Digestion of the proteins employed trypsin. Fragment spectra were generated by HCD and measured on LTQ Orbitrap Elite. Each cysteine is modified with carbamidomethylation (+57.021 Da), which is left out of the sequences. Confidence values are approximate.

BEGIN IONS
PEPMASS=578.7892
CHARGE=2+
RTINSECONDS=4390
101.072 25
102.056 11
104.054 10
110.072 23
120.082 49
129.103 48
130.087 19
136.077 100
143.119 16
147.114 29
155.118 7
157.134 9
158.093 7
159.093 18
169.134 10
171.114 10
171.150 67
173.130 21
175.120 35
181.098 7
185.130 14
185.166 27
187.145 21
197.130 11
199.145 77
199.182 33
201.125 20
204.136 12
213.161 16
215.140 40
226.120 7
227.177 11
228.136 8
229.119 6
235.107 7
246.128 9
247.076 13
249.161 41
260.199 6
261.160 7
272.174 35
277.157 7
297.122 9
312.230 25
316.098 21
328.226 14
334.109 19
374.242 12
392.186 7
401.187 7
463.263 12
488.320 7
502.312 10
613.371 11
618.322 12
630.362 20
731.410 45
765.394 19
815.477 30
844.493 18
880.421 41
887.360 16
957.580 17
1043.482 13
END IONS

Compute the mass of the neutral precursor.
Neutral mass: 1155.564 Da; formula: (m/z − 1.00728) × 2.

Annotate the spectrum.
[(101.072, "imm Q"), (102.056, "imm E"), (120.082, "imm F"), (136.077, "imm Y"), (158.093, "y1-17"), (175.120, "y1"), (249.161, "a2"), (277.157, "b2"), (392.186, "b3"), (618.322, "y5"), (765.394, "y6"), (880.421, "y7"), (1043.482, "y8")]

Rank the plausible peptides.
LYDFSQVER
Probability correct: 0.99
Likely co-fragmented peptide: VVLITGAGAGLGK, 2+, precursor 578.36. Ions: y1 147.114, b2 199.145, y2 204.136, b3 312.230, y4 374.242, y8 630.362, y9 731.410, y10 844.493, y11 957.580